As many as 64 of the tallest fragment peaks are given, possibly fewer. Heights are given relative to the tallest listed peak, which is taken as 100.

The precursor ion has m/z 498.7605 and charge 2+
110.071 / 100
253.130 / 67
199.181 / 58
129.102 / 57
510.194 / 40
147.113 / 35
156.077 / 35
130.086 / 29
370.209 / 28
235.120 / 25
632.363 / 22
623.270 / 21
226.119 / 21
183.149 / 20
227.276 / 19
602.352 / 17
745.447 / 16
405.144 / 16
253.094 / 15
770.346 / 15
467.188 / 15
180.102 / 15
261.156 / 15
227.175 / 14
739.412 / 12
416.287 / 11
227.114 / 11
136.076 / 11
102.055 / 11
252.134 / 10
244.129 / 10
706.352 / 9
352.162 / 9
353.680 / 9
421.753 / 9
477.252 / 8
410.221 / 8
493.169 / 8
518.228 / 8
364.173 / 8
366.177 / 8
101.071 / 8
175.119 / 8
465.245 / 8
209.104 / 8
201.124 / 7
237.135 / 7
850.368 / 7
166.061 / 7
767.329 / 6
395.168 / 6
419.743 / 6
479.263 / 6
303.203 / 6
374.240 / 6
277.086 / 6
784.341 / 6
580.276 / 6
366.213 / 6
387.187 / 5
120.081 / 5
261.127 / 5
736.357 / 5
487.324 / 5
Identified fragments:
mz,ion
147.113,y1
261.156,y2
374.240,y3
487.324,y4
602.352,y5
739.412,y6
370.209,y6²⁺
419.743,y7²⁺
395.168,b3
510.194,b4
736.357,b6
129.102,y1-H2O
130.086,y1-NH3
244.129,y2-NH3
352.162,internal-VHD
366.177,internal-HDI
465.245,internal-VHDI
479.263,internal-HDIL
110.071,Imm-H
Candidates:
  [Carbamyl]-DVHDILNK, probability 85%
  another sequence or form, probability 15%
Modified residues: carbamylation on the N-terminus | Calculated monoisotopic mass: 995.5036 Da | Error: +2.8 ppm | Matched intensity: 39%

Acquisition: Protease for the digest: trypsin. Acquired with HCD fragmentation.